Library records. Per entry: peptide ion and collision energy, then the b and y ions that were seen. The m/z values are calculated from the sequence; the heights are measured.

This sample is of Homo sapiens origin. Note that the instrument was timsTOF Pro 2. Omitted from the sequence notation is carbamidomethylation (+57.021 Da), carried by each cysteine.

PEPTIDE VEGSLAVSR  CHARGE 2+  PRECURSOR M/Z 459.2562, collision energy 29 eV
262.151 = 59 = y2
361.219 = 34 = y3
373.172 = 23 = b4
432.257 = 58 = y4
545.341 = 76 = y5
557.293 = 28 = b6
818.437 = 100 = y8

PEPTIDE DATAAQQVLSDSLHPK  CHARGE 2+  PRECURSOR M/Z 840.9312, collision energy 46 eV
244.166 = 36 = y2
288.119 = 90 = b3
359.156 = 72 = b4
381.224 = 51 = y3
430.193 = 100 = b5
494.309 = 75 = y4
558.252 = 50 = b6
581.341 = 63 = y5
686.310 = 38 = b7
696.367 = 52 = y6
783.400 = 46 = y7
785.379 = 55 = b8
896.484 = 88 = y8
898.463 = 52 = b9
995.552 = 78 = y9
1123.611 = 48 = y10
1251.669 = 57 = y11
1322.706 = 37 = y12
1393.743 = 52 = y13
1437.697 = 8 = b14

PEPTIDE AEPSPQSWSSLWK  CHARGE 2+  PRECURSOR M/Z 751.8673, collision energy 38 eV
333.192 = 59 = y2
533.308 = 62 = y4
620.340 = 100 = y5
893.452 = 58 = y7
1021.510 = 26 = y8
1118.563 = 63 = y9
1302.648 = 43 = y11

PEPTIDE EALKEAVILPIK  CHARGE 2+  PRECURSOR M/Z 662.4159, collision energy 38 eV
314.171 = 10 = b3
357.250 = 56 = y3
442.266 = 64 = b4
470.334 = 60 = y4
571.309 = 90 = b5
583.418 = 41 = y5
642.346 = 100 = b6
682.486 = 93 = y6
741.414 = 52 = b7
753.523 = 97 = y7
854.498 = 54 = b8
882.566 = 73 = y8
967.582 = 58 = b9
1010.661 = 85 = y9
1064.635 = 9 = b10
1123.745 = 46 = y10
1177.719 = 9 = b11

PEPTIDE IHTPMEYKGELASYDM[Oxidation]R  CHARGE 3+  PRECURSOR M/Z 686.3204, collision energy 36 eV
251.150 = 60 = b2
322.154 = 44 = y2
352.198 = 13 = b3
436.702 = 61 = b7^2
437.181 = 100 = y3
593.782 = 41 = b10^2
650.324 = 50 = b11^2
687.277 = 63 = y5
758.314 = 57 = y6
804.855 = 41 = y13^2
853.382 = 68 = y14^2
871.398 = 27 = y7
872.397 = 24 = b7
903.906 = 43 = y15^2
1000.440 = 21 = y8
1000.492 = 41 = b8
1057.462 = 27 = y9
1185.557 = 17 = y10
1348.620 = 23 = y11
1370.677 = 28 = b12

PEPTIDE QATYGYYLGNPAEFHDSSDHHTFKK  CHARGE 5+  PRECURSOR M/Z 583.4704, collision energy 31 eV
399.224 = 65 = y6^2
422.276 = 52 = y3
660.383 = 60 = y5
669.813 = 95 = y11^2
684.299 = 50 = b6
797.442 = 32 = y6
843.387 = 100 = y14^2
847.362 = 37 = b7
891.913 = 49 = y15^2
960.446 = 42 = b8
977.446 = 48 = y17^2
1017.468 = 53 = b9
1086.533 = 40 = y9
1201.560 = 42 = y10

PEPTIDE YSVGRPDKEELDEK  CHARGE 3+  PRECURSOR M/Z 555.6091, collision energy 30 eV
276.155 = 19 = y2
391.182 = 23 = y3
445.727 = 35 = y7^2
516.759 = 21 = b9^2
551.767 = 38 = y9^2
563.294 = 4 = b5
633.309 = 36 = y5
637.822 = 22 = b11^2
658.328 = 24 = y11^2
695.336 = 29 = b12^2
707.862 = 20 = y12^2
751.378 = 100 = y13^2
762.352 = 21 = y6
775.373 = 13 = b7
890.447 = 20 = y7
1005.474 = 26 = y8
1102.526 = 11 = y9
1161.553 = 11 = b10

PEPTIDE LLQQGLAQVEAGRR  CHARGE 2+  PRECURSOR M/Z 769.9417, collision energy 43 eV
355.234 = 100 = b3
459.279 = 86 = y4
540.314 = 46 = b5
724.435 = 18 = b7
886.485 = 24 = y8
999.569 = 39 = y9
1056.591 = 21 = y10
1080.605 = 31 = b10
1184.649 = 32 = y11
1312.708 = 29 = y12
1364.765 = 25 = b13